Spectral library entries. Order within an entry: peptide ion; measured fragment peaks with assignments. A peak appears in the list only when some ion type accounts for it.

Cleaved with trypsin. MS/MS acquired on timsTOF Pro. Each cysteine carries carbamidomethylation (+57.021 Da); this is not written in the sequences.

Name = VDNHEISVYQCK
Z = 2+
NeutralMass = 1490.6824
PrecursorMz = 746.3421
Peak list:
252.105/53 <int(NH)>
289.129/43 <y2-H2O>
290.113/79 <y2-NH3>
292.124/62 <int(YQ)>
307.139/538 <y2>
329.141/66 <b3>
381.148/79 <int(NHE)>
417.183/129 <y3-H2O>
418.174/228 <y3-NH3>
435.196/299 <y3>
438.203/488 <a4>
448.185/25 <b4-H2O>
449.175/45 <b4-NH3>
452.153/31 <int(YQC)>
466.198/424 <b4>
494.229/35 <int(NHEI)>
496.174/64 <int(DNHE)>
529.246/30 <b9 2+>
567.245/192 <a5>
577.230/61 <b5-H2O>
578.217/106 <b5-NH3>
581.231/63 <y4-NH3>
582.270/325 <y9 2+>
593.270/46 <b10 2+>
593.775/57 <b10 2+ iso1>
595.239/999 <b5>
598.257/696 <y4>
630.782/153 <y10-NH3 2+>
639.294/610 <y10 2+>
673.289/40 <b11 2+>
688.291/69 <y11-NH3 2+>
690.310/48 <b6-H2O>
691.299/97 <b6-NH3>
696.808/292 <y11 2+>
697.315/407 <y11 2+ iso1>
708.323/738 <b6>
737.335/245 <prec-H2O 2+>
737.829/631 <prec-NH3 2+>
777.340/223 <b7-H2O>
784.356/774 <y6>
795.353/360 <b7>
866.425/75 <a8>
876.410/432 <b8-H2O>
880.420/37 <y7-NH3>
894.418/368 <b8>
897.439/700 <y7>
1008.470/56 <y8-H2O>
1026.482/489 <y8>
1040.458/65 <b9-NH3>
1057.484/271 <b9>
1157.547/25 <a10>
1158.540/27 <a10 iso1>
1163.534/88 <y9>
1168.520/31 <b10-NH3>
1185.543/191 <b10>
1277.581/43 <y10>
Probability: 99%

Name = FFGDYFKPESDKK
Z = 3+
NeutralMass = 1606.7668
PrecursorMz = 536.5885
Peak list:
314.130/75 <int(PES)>
390.228/74 <y3>
467.186/89 <b4>
477.266/106 <y4>
483.177/70 <int(FGDY)>
557.247/232 <b9-H2O 2+>
571.288/79 <y9 2+>
606.306/56 <y5>
628.797/78 <y10 2+>
648.798/78 <y11-NH3 2+>
657.311/223 <y11 2+>
685.342/198 <y6-H2O>
703.355/999 <y6>
730.846/158 <y12 2+>
831.445/444 <y7>
Probability: 99%